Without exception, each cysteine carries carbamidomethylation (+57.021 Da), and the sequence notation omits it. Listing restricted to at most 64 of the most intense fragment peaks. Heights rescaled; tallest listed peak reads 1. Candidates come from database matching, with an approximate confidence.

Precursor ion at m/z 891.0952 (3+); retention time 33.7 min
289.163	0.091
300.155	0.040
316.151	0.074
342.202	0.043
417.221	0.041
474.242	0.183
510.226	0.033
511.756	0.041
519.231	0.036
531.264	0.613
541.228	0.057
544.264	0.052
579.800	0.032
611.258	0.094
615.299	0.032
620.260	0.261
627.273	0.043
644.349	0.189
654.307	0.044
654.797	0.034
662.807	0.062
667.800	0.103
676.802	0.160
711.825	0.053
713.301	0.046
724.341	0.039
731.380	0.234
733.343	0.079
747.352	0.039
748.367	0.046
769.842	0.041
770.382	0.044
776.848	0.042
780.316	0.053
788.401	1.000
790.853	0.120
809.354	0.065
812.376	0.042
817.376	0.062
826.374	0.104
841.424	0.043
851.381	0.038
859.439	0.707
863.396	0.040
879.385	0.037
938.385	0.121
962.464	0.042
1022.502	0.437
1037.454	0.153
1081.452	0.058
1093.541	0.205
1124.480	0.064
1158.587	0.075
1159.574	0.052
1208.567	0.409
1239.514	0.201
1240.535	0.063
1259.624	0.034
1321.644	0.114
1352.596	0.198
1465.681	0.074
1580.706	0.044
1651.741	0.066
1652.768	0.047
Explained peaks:
748.367  y6+
863.396  y7+ +D
962.464  y8+ +V
531.264  y9++ +V
1158.587  y10+ +P
579.800  y10++
1259.624  y11+ +T
Top candidate: LAPEPTETGMAWQTPVVDWTKDQA 0.75
Measured neutral mass: 2670.264 Da

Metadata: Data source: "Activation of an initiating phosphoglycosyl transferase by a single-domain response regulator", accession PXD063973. Sample source (organism): Myxococcus xanthus DK 1622. Experimental condition: strain: DK1622 background; material: cells. The digest was prepared with trypsin. The measurements used Orbitrap Exploris 480 as the mass spectrometer and HCD for fragmentation.